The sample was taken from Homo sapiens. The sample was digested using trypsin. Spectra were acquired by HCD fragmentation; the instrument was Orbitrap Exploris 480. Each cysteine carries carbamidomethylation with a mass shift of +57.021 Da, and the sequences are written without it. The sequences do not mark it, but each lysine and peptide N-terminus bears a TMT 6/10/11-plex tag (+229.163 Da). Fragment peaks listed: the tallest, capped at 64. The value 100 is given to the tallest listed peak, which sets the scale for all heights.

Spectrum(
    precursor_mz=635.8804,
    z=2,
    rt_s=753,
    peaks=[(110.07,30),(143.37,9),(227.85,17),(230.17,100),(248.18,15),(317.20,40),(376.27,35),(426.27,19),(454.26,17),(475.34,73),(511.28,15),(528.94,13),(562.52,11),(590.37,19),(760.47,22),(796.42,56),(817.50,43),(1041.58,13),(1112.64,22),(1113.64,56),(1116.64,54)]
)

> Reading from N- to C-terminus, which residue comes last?
Lysine (K).

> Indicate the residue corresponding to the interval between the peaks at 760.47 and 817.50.
The gap is 57.03, which matches glycine (G), residue mass 57.02.

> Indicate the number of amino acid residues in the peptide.
Residues: 8.

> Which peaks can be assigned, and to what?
[(376.27, "y1 +K"), (475.34, "y2 +V"), (590.37, "y3 +D"), (760.47, "y5 +GI"), (817.50, "y6 +G"), (317.20, "b1 +S"), (454.26, "b2 +H"), (511.28, "b3 +G"), (796.42, "b6 +GID"), (426.27, "a2"), (110.07, "Imm-H"), (230.17, "whole tag")]

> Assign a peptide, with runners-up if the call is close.
SHGGIDVK
Probability: 99%
Other contenders: none found

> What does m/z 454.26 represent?
That peak, m/z 454.26, is b2: the first 2 residues (SH), charge 1+.

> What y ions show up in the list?
y1, y2, y3, y5 and y6.

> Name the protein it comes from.
Putative phospholipase B-like 2 (PLBD2, Q8NHP8), residues 527 to 534.